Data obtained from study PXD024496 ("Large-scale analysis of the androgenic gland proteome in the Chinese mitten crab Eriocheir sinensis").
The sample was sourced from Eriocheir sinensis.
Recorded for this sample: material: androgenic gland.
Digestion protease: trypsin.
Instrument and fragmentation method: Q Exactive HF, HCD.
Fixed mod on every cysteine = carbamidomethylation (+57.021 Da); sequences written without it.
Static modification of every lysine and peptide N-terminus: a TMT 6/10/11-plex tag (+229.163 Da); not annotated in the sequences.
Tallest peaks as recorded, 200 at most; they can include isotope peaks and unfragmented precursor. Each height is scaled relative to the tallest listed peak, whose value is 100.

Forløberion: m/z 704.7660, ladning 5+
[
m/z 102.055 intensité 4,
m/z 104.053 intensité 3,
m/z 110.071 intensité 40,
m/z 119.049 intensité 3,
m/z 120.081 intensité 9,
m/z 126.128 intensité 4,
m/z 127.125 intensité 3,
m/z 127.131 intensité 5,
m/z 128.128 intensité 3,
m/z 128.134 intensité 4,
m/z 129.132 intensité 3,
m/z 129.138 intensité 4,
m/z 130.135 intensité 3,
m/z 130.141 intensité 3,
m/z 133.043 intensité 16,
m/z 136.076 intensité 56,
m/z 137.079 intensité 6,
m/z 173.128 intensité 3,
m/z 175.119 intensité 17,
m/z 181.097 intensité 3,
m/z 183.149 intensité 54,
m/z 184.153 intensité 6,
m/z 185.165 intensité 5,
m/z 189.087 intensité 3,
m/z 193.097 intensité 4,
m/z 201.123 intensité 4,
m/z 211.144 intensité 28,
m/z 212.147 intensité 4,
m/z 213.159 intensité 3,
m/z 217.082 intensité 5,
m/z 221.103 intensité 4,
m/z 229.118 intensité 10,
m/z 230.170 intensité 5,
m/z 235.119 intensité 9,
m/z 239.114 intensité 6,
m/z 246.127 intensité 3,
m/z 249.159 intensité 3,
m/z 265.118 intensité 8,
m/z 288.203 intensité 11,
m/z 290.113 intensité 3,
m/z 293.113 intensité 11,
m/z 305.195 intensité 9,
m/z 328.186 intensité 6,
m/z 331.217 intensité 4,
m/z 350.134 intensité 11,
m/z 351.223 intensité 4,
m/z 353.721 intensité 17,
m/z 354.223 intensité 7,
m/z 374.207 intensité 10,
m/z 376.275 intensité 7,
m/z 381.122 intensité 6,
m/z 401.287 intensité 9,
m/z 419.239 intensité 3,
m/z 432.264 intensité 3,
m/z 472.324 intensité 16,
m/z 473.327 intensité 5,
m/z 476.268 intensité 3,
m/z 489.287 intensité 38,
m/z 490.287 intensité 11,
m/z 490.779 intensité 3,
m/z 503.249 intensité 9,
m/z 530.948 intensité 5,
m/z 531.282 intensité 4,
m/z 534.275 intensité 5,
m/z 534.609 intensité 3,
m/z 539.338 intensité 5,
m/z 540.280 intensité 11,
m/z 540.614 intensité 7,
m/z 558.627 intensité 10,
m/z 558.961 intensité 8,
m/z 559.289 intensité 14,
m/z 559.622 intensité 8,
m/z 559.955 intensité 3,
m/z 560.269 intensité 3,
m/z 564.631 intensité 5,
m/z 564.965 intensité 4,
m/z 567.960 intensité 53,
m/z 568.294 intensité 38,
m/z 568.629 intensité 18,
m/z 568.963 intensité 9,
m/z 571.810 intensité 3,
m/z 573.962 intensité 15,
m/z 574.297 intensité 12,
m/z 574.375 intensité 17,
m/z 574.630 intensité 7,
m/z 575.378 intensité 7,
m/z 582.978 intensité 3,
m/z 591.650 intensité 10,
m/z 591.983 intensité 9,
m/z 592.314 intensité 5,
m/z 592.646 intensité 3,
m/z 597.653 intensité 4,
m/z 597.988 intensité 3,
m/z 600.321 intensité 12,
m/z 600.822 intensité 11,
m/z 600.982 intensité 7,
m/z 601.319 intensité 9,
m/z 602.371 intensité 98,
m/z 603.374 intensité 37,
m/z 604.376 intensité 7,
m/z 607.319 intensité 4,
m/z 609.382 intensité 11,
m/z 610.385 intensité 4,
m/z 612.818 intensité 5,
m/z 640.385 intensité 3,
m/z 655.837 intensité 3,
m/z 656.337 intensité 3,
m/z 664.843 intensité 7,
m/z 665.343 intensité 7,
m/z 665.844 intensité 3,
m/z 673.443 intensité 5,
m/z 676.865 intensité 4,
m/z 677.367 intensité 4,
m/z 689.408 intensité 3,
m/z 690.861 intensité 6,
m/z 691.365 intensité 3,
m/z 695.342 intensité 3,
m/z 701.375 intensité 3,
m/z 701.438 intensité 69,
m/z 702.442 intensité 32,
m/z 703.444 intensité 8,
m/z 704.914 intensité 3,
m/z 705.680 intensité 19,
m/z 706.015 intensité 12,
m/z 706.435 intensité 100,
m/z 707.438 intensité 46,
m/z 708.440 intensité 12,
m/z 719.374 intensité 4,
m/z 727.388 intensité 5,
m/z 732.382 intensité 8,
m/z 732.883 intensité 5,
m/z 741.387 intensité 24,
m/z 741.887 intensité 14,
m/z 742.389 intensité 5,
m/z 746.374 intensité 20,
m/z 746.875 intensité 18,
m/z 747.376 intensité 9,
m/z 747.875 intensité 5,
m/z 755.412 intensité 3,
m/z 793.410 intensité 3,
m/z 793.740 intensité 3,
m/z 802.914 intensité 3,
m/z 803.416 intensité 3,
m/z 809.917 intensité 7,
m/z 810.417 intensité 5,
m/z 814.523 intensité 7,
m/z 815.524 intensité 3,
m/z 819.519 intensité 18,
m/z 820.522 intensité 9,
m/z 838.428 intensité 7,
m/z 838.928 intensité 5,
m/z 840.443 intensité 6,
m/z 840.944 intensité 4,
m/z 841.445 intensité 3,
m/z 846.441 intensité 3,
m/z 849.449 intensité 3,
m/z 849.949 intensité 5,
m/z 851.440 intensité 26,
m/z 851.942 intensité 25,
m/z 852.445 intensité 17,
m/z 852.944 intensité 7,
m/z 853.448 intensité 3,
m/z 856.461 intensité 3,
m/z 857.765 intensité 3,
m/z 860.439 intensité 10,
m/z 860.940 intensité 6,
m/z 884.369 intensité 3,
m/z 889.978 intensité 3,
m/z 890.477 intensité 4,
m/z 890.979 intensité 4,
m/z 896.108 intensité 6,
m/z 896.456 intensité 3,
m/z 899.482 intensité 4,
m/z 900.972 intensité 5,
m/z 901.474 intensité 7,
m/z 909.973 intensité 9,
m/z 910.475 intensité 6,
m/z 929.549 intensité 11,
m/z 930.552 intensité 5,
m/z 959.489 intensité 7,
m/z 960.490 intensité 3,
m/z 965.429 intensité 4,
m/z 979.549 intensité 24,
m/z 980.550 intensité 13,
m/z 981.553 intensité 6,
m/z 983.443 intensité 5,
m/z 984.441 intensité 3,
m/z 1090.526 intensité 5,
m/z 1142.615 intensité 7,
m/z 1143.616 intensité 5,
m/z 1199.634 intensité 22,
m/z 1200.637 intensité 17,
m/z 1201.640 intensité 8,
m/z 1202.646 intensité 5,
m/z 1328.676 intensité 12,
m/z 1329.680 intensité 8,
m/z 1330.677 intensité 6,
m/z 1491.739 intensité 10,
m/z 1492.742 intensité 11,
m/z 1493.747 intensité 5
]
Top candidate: TTGIVLDTGDGVTHTVPIYEGYCLPHAILR plus a sodium ion in place of a proton (+21.982 Da), site not determined
Estimated confidence: fairly confident
Observed mass: 3518.794 Da
Peak assignments:
  102.055 imm(E)
  110.071 imm(H)
  126.128 reporter
  127.125 reporter
  127.131 reporter
  128.128 reporter
  128.134 reporter
  129.132 reporter
  129.138 reporter
  130.135 reporter
  130.141 reporter
  133.043 imm(C(cam))
  136.076 imm(Y)
  137.079 imm(Y) 13C
  173.128 VT-CO internal
  175.119 y1
  183.149 PI-CO internal
  184.153 PI-CO internal 13C
  185.165 IV-CO internal
  189.087 DT-CO internal
  201.123 VT internal
  211.144 PI internal
  212.147 PI internal 13C
  213.159 IV internal
  217.082 DT internal
  221.103 TH-H2O internal
  229.118 LD internal
  230.170 tag ion
  235.119 PH internal
  239.114 TH internal
  265.118 YE-CO internal
  288.203 y2
  293.113 YE internal
  305.195 y5²⁺
  328.186 VLD internal
  331.217 b1
  350.134 YEG internal
  353.721 y6²⁺
  354.223 y6²⁺ 13C
  374.207 PIY internal
  381.122 GYC internal
  401.287 y3
  419.239 LPHA internal
  432.264 b2
  472.324 y4
  473.327 y4 13C
  489.287 b3
  490.287 b3 13C
  503.249 PIYE internal
  560.269 PIYEG internal
  567.960 y14³⁺
  568.294 y14³⁺ 13C
  568.629 y14³⁺ 13C2
  568.963 y14³⁺ 13C3
  571.810 y9²⁺
  574.375 a4
  575.378 a4 13C
  600.321 y10²⁺
  600.822 y10²⁺ 13C
  600.982 y15³⁺
  601.319 y15³⁺ 13C
  602.371 b4
  603.374 b4 13C
  604.376 b4 13C2
  609.382 y5
  610.385 y5 13C
  655.837 y11-H2O²⁺
  656.337 y11-H2O²⁺ 13C
  664.843 y11²⁺
  665.343 y11²⁺ 13C
  665.844 y11²⁺ 13C2
  673.443 a5
  689.408 y6-NH3
  701.438 b5
  702.442 b5 13C
  703.444 b5 13C2
  706.435 y6
  707.438 y6 13C
  708.440 y6 13C2
  746.374 y12²⁺
  746.875 y12²⁺ 13C
  747.376 y12²⁺ 13C2
  747.875 y12²⁺ 13C3
  802.914 y13²⁺
  803.416 y13²⁺ 13C
  809.917 b14²⁺
  810.417 b14²⁺ 13C
  814.523 b6
  815.524 b6 13C
  819.519 y7
  820.522 y7 13C
  851.440 y14²⁺
  851.942 y14²⁺ 13C
  852.445 y14²⁺ 13C2
  852.944 y14²⁺ 13C3
  860.439 b15²⁺
  860.940 b15²⁺ 13C
  900.972 y15²⁺
  901.474 y15²⁺ 13C
  909.973 b16²⁺
  910.475 b16²⁺ 13C
  929.549 b7
  930.552 b7 13C
  979.549 y8
  980.550 y8 13C
  981.553 y8 13C2
  1142.615 y9
  1143.616 y9 13C
  1199.634 y10
  1200.637 y10 13C
  1201.640 y10 13C2
  1202.646 y10 13C3
  1328.676 y11
  1329.680 y11 13C
  1330.677 y11 13C2
  1491.739 y12
  1492.742 y12 13C
  1493.747 y12 13C2